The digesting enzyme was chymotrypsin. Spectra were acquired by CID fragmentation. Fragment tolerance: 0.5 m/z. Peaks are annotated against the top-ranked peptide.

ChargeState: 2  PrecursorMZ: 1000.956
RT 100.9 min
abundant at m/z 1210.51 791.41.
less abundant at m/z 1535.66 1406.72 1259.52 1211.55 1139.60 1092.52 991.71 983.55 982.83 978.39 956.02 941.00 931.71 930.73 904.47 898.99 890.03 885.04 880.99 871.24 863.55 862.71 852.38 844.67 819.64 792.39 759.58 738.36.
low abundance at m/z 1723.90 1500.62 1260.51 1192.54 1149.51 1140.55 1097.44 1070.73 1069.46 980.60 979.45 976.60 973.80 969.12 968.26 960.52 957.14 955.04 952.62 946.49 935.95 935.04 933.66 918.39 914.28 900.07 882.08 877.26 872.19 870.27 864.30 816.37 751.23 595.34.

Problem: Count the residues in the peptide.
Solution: 19 residues long.

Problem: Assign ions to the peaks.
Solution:
595.34,y5
791.41,y7
904.47,y8
1092.52,y10
1149.51,y11
751.23,b7
852.38,b8
1097.44,b11
1210.51,b12
1406.72,b14
1535.66,b15
898.99,b18^2+
978.39,b10-18
1192.54,b12-18
1069.46,a11
991.71,p-18^2+
792.39,y7 M+1
1211.55,b12 M+1

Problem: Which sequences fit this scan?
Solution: SDRSGM(+15.99)TTGSTLPVEGGFW (confidence 99%)